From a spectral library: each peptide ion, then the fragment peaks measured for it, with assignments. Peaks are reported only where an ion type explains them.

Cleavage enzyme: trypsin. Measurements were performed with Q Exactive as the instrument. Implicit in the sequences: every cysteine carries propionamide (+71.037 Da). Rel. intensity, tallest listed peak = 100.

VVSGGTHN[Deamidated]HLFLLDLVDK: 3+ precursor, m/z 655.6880
[
110.072 = 15% [immonium H]
120.081 = 17% [immonium F]
129.103 = 11% [y1-H2O+]
130.086 = 9% [y1-NH3+]
147.113 = 16% [y1+]
159.113 = 2% [internal-VS-CO]
171.149 = 100% [a2+]
185.165 = 4% [internal-LV-CO]
187.108 = 4% [internal-VS]
199.144 = 30% [b2+]
201.124 = 5% [internal-LD-CO]
213.160 = 2% [internal-LV]
229.118 = 4% [internal-LD]
233.165 = 4% [internal-LF-CO]
244.129 = 5% [y2-H2O+]
253.093 = 5% [internal-HN[Deamidated]]
261.159 = 3% [internal-LF]
262.140 = 34% [y2+]
328.186 = 3% [internal-DLV]
342.203 = 8% [internal-LLD]
361.208 = 11% [y3+]
445.709 = 3% [b9++]
474.293 = 15% [y4+]
489.272 = 3% [internal-FLLD]
502.254 = 3% [b10++]
575.786 = 3% [b11++]
589.318 = 10% [y5+]
702.407 = 10% [y6+]
723.890 = 3% [y12-H2O++]
732.894 = 4% [y12++]
733.402 = 5% [y12++ isotope]
746.384 = 4% [b14++]
815.490 = 10% [y7+]
831.937 = 2% [y15-NH3++]
840.439 = 4% [y15++]
840.947 = 5% [y15++ isotope]
874.951 = 10% [y16-H2O++]
883.959 = 34% [y16++]
890.410 = 3% [b9+]
933.499 = 5% [y17++]
962.560 = 12% [y8+]
1075.656 = 6% [y9+]
1212.708 = 11% [y10+]
1327.727 = 10% [y11+]
]
Estimated confidence: 98%

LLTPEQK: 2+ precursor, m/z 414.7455
[
101.071 = 13% [immonium Q]
102.055 = 8% [immonium E]
129.102 = 66% [y1-H2O+]
130.087 = 35% [y1-NH3+]
147.113 = 58% [y1+]
199.181 = 100% [a2+]
227.175 = 39% [b2+]
251.137 = 10% [y4++]
257.161 = 24% [y2-H2O+]
258.143 = 28% [y2-NH3+]
275.172 = 32% [y2+]
328.149 = 6% [internal-TPE]
355.160 = 15% [internal-PEQ]
386.206 = 20% [y3-H2O+]
404.215 = 10% [y3+]
456.208 = 7% [internal-TPEQ]
501.268 = 63% [y4+]
584.303 = 12% [y5-H2O+]
602.312 = 56% [y5+]
697.388 = 8% [y6-H2O+]
715.397 = 8% [y6+]
]
Estimated confidence: 99%

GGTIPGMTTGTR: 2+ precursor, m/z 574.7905
[
104.053 = 6% [immonium M]
115.051 = 2% [b2+]
158.092 = 4% [y1-NH3+]
175.119 = 20% [y1+]
188.104 = 3% [a3+]
198.088 = 16% [b3-H2O+]
216.098 = 23% [b3+]
301.187 = 9% [a4+]
311.172 = 12% [b4-H2O+]
329.182 = 64% [b4+]
333.188 = 3% [y3+]
369.213 = 3% [internal-GTIP]
410.703 = 17% [y8++]
434.239 = 3% [y4+]
535.285 = 6% [y5+]
666.323 = 3% [y6+]
723.346 = 13% [y7+]
820.399 = 100% [y8+]
]
Estimated confidence: 99%

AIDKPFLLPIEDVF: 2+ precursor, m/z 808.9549
[
102.055 = 2% [immonium E]
120.081 = 14% [immonium F]
157.134 = 20% [a2+]
166.087 = 13% [y1+]
185.129 = 9% [b2+]
265.155 = 10% [y2+]
300.156 = 4% [b3+]
324.227 = 2% [internal-LLP]
326.135 = 2% [internal-EDV-H2O]
340.187 = 24% [internal-PIE]
344.146 = 5% [internal-EDV]
357.215 = 3% [internal-IDK]
358.162 = 5% [internal-IED]
358.214 = 22% [internal-PFL]
428.253 = 4% [b4+]
449.775 = 4% [b8++]
453.272 = 2% [internal-LPIE]
455.214 = 100% [internal-PIED]
471.297 = 18% [internal-PFLL]
486.310 = 3% [internal-KPFL]
488.250 = 2% [internal-DKPF]
498.301 = 9% [b9++]
508.279 = 2% [b5-NH3+]
525.308 = 2% [b5+]
554.284 = 13% [internal-PIEDV]
672.374 = 5% [b6+]
701.349 = 2% [y6-H2O+]
719.362 = 10% [y6+]
757.462 = 4% [a7+]
767.447 = 2% [b7-H2O+]
785.457 = 25% [b7+]
832.445 = 2% [y7+]
870.547 = 8% [a8+]
880.529 = 4% [b8-H2O+]
898.541 = 89% [b8+]
995.601 = 3% [b9+]
1108.681 = 6% [b10+]
1237.727 = 2% [b11+]
1352.749 = 16% [b12+]
]
Estimated confidence: 99%

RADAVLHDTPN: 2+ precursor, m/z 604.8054
[
110.072 = 100% [immonium H]
133.061 = 7% [y1+]
212.103 = 4% [y2-H2O+]
213.087 = 11% [y2-NH3+]
230.114 = 81% [y2+]
331.161 = 10% [y3+]
343.170 = 13% [b3+]
354.142 = 7% [internal-HDT]
382.215 = 15% [b7++]
414.210 = 5% [b4+]
439.728 = 62% [b8++]
481.246 = 8% [b9-H2O++]
485.283 = 5% [a5+]
490.252 = 22% [b9++]
495.269 = 11% [b5-H2O+]
513.281 = 14% [b5+]
595.797 = 10% [prec-H2O++]
596.296 = 13% [prec-NH3++]
598.367 = 11% [a6+]
626.363 = 38% [b6+]
735.424 = 4% [a7+]
763.425 = 11% [b7+]
861.419 = 4% [b8-NH3+]
878.450 = 34% [b8+]
961.488 = 9% [b9-H2O+]
979.499 = 12% [b9+]
]
Estimated confidence: 99%

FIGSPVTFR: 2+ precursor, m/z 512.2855
[
112.087 = 2% [immonium R-NH3]
120.081 = 95% [immonium F]
143.118 = 2% [internal-IG-CO]
158.093 = 5% [y1-NH3+]
169.133 = 5% [internal-PV-CO]
171.113 = 4% [internal-IG]
173.129 = 5% [internal-VT-CO]
175.119 = 21% [y1+]
183.113 = 2% [internal-VT-H2O]
197.128 = 4% [internal-PV]
201.124 = 4% [internal-VT]
221.129 = 1% [internal-TF-CO]
224.104 = 2% [internal-GSP-H2O]
233.165 = 70% [a2+]
242.112 = 1% [internal-GSP]
249.124 = 3% [internal-TF]
261.160 = 12% [b2+]
298.176 = 2% [internal-PVT]
305.162 = 2% [y2-NH3+]
310.182 = 5% [y5++]
318.180 = 4% [b3+]
322.188 = 3% [y2+]
406.211 = 5% [y3-NH3+]
423.236 = 4% [y3+]
522.308 = 4% [y4+]
602.332 = 5% [y5-NH3+]
619.357 = 30% [y5+]
706.389 = 7% [y6+]
745.402 = 7% [y7-H2O+]
763.411 = 100% [y7+]
876.499 = 8% [y8+]
]
Estimated confidence: 99%